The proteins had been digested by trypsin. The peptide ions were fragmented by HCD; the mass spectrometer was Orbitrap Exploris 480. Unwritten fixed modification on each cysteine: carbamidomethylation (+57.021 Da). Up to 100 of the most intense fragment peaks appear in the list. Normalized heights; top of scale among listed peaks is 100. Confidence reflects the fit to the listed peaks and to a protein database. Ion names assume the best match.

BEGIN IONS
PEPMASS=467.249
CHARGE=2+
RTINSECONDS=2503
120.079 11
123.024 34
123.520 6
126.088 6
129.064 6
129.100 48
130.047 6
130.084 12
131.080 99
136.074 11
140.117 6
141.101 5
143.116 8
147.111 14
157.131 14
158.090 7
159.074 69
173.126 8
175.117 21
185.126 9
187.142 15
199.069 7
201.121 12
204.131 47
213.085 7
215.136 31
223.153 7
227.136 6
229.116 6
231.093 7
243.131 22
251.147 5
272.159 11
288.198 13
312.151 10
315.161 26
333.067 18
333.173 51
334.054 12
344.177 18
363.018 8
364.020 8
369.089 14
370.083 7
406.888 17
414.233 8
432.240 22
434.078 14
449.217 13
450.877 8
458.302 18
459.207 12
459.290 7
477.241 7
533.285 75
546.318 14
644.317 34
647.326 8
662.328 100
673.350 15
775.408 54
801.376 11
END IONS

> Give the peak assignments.
ion	m/z
y1	147.11
y2	204.13
y3	333.17
y4	432.24
y5	533.29
y6	662.33
y7	775.41
b2	159.07
b3	272.16
y1-H2O	129.10
y1-NH3	130.08
y3-H2O	315.16
y4-H2O	414.23
y6-H2O	644.32
a2	131.08
internal AI-CO	157.13
internal TV-CO	173.13
internal AI	185.13
internal TV	201.12
internal ET-H2O	213.09
internal IE-CO	215.14
internal VE	229.12
internal ET	231.09
internal IE	243.13
internal IET	344.18

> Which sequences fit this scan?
{"SAIETVEGK": "very high"}

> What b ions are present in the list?
b2 and b3.

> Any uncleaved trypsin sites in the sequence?
There are none.